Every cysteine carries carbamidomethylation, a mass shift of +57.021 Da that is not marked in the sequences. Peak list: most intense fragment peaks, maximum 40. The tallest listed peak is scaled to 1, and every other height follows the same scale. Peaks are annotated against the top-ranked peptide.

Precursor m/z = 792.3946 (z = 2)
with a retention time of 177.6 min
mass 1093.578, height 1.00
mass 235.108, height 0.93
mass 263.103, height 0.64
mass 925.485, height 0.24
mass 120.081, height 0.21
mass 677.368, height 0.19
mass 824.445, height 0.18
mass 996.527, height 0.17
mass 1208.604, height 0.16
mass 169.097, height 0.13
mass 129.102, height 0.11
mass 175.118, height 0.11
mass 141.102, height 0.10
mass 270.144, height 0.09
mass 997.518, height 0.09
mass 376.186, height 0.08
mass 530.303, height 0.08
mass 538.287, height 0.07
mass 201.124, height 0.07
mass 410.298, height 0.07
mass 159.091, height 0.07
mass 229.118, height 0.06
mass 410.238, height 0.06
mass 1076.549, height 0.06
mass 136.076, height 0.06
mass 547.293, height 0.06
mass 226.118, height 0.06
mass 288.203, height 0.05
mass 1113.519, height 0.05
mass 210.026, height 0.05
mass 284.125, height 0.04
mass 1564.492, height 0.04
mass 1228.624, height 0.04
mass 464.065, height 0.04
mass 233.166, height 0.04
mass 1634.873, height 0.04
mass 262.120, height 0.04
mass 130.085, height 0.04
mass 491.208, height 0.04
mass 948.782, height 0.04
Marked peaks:
y1+ +R	175.118
y2+ +L	288.203
y4+ +NQ	530.303
y5+ +F	677.368
y6+ +F	824.445
y7+ +T	925.485
y8+ +A	996.527
y9+ +P	1093.578
y9++	547.293
y10+ +D	1208.604
b2+ +DF	263.103
b3+ +L	376.186
y9-NH3+	1076.549
y9-H2O++	538.287
a2+	235.108
int(PA-CO)	141.102
int(PA)	169.097
int(LD-CO)	201.124
int(LD)	229.118
int(FN)	262.120
int(PAT)	270.144
int(DPA)	284.125
imm. F	120.081
Proposed peptide: DFLDPATFFNQLR (very strong, 99%)
PTMs: none
Elemental formula: C74H106N18O21
Calculated mass: 1582.7780 Da
Precursor error: -2.1 ppm
Matched intensity: 84%
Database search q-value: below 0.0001
Protein: 2-hydroxyacyl-CoA lyase 2 (DPMN_187133, A0A9D4DQY9)
Measured neutral mass: 1582.775 Da

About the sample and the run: The sample was obtained from Dreissena rostriformis bugensis. Recorded for this sample: material: digestive gland. Digestion protease: trypsin. MS used: Q Exactive HF-X.